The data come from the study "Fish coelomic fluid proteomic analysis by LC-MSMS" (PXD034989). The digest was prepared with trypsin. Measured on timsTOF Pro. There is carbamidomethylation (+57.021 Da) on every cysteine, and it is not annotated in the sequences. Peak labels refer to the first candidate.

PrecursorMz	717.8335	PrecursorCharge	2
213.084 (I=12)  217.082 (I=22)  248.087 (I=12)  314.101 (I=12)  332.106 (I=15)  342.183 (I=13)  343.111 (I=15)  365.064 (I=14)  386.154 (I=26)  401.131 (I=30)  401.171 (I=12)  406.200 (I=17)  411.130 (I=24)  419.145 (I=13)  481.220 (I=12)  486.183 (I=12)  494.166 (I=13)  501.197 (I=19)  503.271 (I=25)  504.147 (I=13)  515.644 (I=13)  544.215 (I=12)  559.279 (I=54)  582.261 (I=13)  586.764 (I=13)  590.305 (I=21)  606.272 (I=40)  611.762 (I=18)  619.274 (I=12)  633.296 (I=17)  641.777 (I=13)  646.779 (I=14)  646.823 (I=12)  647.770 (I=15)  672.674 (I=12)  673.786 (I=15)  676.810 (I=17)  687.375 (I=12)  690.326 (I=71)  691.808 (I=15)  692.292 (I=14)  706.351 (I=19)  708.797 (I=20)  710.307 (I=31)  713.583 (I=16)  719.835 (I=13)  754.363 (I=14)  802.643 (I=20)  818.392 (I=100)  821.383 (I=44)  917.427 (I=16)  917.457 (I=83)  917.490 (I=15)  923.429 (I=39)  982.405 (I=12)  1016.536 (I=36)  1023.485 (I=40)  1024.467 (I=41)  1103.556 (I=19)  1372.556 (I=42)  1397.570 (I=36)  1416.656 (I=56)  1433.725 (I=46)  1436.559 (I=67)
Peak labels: y6+ at 690.326 | y7+ at 818.392 | y8+ at 917.457 | y9+ at 1016.536 | y10+ at 1103.556 | b2+ at 217.082 | b3+ at 332.106 | b4+ at 419.145 | b3-H2O+ at 314.101 | b4-H2O+ at 401.131
Sequence: SEDSVVQEDLADK (very strong)
Theoretical neutral mass: 1433.6522 Da
Precursor mass error: +0.2 ppm
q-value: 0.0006
From protein: Annexin (anxa1a, A0A6P6K928)
Protein positions: 183-195
Observed mass: 1433.652 Da
Order not fixed by the main ion series: S1-E2, E8-K13